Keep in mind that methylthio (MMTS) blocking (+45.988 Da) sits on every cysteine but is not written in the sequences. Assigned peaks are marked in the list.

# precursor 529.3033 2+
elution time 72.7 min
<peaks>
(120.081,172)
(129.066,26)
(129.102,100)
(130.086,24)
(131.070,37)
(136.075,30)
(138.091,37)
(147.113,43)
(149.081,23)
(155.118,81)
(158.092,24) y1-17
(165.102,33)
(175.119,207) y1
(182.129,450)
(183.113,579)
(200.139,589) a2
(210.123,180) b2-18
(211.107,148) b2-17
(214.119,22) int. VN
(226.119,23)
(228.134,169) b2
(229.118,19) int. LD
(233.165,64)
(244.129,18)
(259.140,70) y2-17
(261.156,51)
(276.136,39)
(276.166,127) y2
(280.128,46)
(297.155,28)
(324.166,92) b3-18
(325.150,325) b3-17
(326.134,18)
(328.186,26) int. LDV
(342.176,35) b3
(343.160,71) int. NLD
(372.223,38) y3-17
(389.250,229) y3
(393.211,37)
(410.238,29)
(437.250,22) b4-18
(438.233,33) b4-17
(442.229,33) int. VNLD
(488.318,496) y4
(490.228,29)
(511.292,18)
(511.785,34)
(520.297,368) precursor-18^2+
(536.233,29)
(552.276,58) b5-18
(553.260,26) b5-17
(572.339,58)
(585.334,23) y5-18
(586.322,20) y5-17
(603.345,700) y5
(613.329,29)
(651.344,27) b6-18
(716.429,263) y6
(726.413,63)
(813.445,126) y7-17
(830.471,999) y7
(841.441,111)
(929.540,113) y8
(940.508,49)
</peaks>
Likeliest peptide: QVNLDVLTR
Confidence in the match: 99%
PTMs: none
Intensity explained: 70%
Termini: one end was not made by the enzyme
Residues whose order the peaks leave open: none

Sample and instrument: Taxonomy: Marchantia polymorpha. Digestion of the proteins employed trypsin. Recorded with HCD fragmentation (instrument: Orbitrap Exploris 480).